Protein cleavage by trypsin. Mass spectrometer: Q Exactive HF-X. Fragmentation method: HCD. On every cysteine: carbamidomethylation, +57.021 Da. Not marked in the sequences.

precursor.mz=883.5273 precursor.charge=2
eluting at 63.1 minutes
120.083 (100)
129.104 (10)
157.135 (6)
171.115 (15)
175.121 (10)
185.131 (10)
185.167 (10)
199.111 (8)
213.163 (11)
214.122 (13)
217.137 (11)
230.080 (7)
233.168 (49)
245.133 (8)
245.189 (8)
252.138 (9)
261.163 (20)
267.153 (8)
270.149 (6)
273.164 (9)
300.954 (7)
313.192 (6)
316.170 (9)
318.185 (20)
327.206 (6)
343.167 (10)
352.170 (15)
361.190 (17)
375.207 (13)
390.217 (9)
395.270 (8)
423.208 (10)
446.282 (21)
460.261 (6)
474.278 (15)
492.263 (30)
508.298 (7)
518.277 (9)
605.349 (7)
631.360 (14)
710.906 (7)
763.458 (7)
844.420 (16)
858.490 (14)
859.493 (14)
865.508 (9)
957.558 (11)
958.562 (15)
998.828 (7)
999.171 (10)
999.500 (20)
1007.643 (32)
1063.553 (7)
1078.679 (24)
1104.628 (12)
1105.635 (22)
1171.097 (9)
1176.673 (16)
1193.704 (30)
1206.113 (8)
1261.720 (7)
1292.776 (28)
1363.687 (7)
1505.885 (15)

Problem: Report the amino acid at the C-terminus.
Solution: L/I = leucine or isoleucine.

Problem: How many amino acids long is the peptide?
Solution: Residues: 17.

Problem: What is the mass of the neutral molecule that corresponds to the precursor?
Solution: Using (m/z − 1.00728) × 2, the mass is 1765.040 Da.

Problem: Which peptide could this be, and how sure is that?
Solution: FIGGVVDAPERPLVAIL [99%]

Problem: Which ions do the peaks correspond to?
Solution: 120.083 (immonium F) | 157.135 (AI-CO internal) | 171.115 (IG internal) | 185.131 (AI internal) | 185.167 (LV-CO internal) | 213.163 (LV internal) | 214.122 (GGV internal) | 233.168 (a(2)) | 245.189 (y(2)) | 261.163 (b(2)) | 313.192 (GGVV internal) | 318.185 (b(3)) | 327.206 (IGGV internal) | 375.207 (b(4)) | 446.282 (a(5)) | 474.278 (b(5)) | 1007.643 (y(9)) | 1078.679 (y(10)) | 1176.673 (y(11)-NH3) | 1193.704 (y(11)) | 1292.776 (y(12)) | 1505.885 (y(15))

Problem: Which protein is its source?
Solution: Phosphoglycerate kinase (pgk, A0AAW9JT32, Carnobacterium maltaromaticum), residues 182 to 198.

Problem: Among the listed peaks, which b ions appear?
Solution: b2, b3, b4 and b5.

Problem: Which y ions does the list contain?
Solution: y2, y9, y10, y11, y12 and y15.

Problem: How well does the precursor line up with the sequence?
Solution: With a calculated m/z of 883.5142, the error comes to +14.9 ppm.